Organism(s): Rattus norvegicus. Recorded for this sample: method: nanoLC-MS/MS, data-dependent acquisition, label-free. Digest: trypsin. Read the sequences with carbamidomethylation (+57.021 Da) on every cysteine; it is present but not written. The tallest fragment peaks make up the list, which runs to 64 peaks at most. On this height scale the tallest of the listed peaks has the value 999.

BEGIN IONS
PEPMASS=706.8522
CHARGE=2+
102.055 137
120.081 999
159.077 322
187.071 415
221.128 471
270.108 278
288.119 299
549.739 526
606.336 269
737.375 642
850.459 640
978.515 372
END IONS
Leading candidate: GETFQLMNLFGR - 99%
Modified residues: none; Formula: C63H97N17O18S; Error: -1.4 ppm; Intensity explained: 81%; Backbone bonds with an ion: 6 of 11; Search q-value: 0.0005; Cleavage: one end was not made by the enzyme
Annotation: 102.055 = imm(E); 120.081 = imm(F); 159.077 = a2; 187.071 = b2; 270.108 = b3-18; 288.119 = b3; 606.336 = y5; 737.375 = y6; 850.459 = y7; 978.515 = y8